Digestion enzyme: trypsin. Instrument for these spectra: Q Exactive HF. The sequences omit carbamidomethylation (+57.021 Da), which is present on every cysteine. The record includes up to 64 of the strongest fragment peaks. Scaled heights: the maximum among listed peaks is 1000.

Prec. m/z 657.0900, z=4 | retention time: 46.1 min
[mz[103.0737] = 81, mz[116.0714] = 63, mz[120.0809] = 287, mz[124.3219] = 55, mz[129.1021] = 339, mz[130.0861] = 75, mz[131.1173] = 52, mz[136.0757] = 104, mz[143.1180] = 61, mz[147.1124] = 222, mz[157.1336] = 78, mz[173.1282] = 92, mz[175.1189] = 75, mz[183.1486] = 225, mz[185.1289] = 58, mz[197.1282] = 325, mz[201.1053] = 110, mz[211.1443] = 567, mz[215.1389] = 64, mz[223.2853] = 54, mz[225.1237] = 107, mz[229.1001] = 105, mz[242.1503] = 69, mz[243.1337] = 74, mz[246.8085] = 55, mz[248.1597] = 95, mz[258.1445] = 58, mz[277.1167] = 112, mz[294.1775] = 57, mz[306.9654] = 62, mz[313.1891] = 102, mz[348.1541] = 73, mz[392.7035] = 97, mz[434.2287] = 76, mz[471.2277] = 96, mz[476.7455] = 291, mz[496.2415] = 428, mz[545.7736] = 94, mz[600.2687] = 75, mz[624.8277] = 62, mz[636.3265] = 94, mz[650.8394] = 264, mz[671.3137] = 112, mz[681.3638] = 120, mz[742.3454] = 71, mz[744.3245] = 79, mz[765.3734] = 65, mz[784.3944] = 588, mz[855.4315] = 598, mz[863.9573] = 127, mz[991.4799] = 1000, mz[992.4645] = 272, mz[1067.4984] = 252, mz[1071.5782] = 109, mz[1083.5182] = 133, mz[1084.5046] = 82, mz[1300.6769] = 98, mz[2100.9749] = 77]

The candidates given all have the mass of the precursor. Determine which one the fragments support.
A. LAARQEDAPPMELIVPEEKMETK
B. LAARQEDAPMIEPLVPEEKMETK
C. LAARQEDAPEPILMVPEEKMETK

Answer: B (LAARQEDAPMIEPLVPEEKMETK). Tally of matched b and y ions: 12 for A, 16 for B and 12 for C.

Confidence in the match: secure, 99%
Identified fragments: y1 = 147.11; y2 = 248.16; y5 = 636.33; y6 = 765.37; y8 = 991.48; y8^2 = 496.24; y9^2 = 545.77; y11 = 1300.68; y11^2 = 650.84; y11^3 = 434.23; b2 = 185.13; b7 = 784.39; b7^2 = 392.70; b8 = 855.43; b9^2 = 476.75; b10 = 1083.52; y1-18 = 129.10; y1-17 = 130.09; y2-17^2 = 116.07; a2 = 157.13; internal PL-28 = 183.15; internal VP = 197.13; internal PM-28 = 201.11; internal PL = 211.14; internal IE-28 = 215.14; internal IE-18 = 225.12; internal PM = 229.10; internal IE = 243.13; internal EK = 258.14; internal PMIE = 471.23; internal PMIEPL = 681.36; internal PEEKME = 744.32